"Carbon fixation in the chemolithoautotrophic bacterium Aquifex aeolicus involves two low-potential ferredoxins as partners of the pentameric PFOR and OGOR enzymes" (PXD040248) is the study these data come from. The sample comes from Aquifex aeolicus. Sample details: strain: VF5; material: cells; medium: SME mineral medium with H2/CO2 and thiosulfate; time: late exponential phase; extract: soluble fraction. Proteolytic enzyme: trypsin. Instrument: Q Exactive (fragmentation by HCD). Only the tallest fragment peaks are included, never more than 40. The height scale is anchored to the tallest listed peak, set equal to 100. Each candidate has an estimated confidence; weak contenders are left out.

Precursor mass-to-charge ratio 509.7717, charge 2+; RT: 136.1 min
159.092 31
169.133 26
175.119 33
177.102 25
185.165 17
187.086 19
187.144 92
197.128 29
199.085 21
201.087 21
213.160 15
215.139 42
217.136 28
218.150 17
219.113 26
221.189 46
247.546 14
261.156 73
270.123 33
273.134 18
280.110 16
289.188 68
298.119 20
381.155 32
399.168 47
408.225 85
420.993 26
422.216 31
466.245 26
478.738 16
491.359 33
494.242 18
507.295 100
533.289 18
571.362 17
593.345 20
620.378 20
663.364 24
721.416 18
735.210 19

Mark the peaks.
y2 +NK 261.16
y3 +F 408.23
y4 +V 507.30
y5 +L 620.38
y6 +T 721.42
b2 +(pyro)-QW 298.12
b3 +T 399.17
b2-H2O 280.11
b3-H2O 381.16
b4-H2O 494.24
a2 270.12
W immonium 159.09

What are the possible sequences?
(pyro)-QWTLVFNK
Conf.: near certain, 99%